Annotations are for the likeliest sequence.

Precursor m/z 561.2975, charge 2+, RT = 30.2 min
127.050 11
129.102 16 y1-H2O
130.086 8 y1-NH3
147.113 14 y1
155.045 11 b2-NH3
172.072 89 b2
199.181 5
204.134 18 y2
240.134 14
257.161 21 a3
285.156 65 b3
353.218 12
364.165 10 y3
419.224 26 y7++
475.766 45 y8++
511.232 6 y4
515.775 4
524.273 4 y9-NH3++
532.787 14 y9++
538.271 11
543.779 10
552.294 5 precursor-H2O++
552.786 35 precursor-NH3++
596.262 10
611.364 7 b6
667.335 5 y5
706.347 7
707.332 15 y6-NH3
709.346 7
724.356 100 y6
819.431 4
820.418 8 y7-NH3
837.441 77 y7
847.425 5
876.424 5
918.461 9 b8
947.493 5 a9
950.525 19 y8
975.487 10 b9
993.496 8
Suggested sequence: GNLLGRFC[+57.0215]GK
Probability correct: 99%
Calculated mass: 1120.5811 Da
Error: -0.6 ppm
Matched intensity: 85%
Bond coverage: 9 of 9
Measured neutral mass: 1120.580 Da
Order not fixed by the main ion series: none

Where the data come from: Sample conditions: run type: standard. Which fragmentation method? HCD. No biological sample was used; the peptides were synthesised.